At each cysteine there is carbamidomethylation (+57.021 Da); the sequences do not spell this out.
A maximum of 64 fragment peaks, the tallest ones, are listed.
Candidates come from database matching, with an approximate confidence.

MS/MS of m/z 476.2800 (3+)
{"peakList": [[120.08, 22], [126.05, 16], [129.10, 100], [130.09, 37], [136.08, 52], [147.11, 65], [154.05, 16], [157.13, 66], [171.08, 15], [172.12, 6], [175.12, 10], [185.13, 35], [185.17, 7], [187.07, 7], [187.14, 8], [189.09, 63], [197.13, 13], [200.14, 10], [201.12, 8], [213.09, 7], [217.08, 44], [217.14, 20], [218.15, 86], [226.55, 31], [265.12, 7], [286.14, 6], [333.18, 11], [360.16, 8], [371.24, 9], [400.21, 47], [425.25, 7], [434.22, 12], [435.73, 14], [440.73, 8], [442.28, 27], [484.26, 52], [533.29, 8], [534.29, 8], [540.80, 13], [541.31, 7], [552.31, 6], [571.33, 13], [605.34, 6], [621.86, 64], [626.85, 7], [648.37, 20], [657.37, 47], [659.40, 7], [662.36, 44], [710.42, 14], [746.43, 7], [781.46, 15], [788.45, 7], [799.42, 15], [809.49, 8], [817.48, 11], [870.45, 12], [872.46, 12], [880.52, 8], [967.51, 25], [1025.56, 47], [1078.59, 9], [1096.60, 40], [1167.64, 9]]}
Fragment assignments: 147.11 y1 +K, 218.15 y2 +A, 333.18 y3 +D, 434.22 y4 +T, 533.29 y5 +V, 872.46 y8 +PIE, 571.33 y10^2 +LR, 621.86 y11^2 +T, 657.37 y12^2 +A, 185.13 b2 +LA, 129.10 y1-H2O, 130.09 y1-NH3, 200.14 y2-H2O, 201.12 y2-NH3, 648.37 y12-H2O^2, 157.13 a2, 371.24 internal-TLR, 442.28 internal-ATLR
Best match: LATLRPIEVTDAK
Match probability: 99%
Modifications: none; Monoisotopic mass: 1425.8191 Da; Matched intensity: 44%; Cleavages seen: 9 of 12; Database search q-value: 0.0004; Protein match: Acetyltransferase, ribosomal protein N-acetylase (Ferpe_1611, H9UDS7); Protein positions: 7-19; Species: Fervidobacterium pennivorans; Observed mass: 1425.818 Da; Residues whose order the peaks leave open: L4-R5, P6-E8

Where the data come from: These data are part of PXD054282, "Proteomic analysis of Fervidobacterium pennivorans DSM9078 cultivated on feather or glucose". Organism of origin: Fervidobacterium pennivorans DSM 9078. Proteins were extracted by bead-beating, briefly run into SDS-PAGE as a single band, alkylated and digested with trypsin. Peptides were analysed on an Orbitrap Exploris 480 in data-dependent mode and quantified by spectral counting. Sample conditions: strain: DSM 9078; genome: CP003260. The digesting enzyme was trypsin. The mass spectrometer was Orbitrap Exploris 480.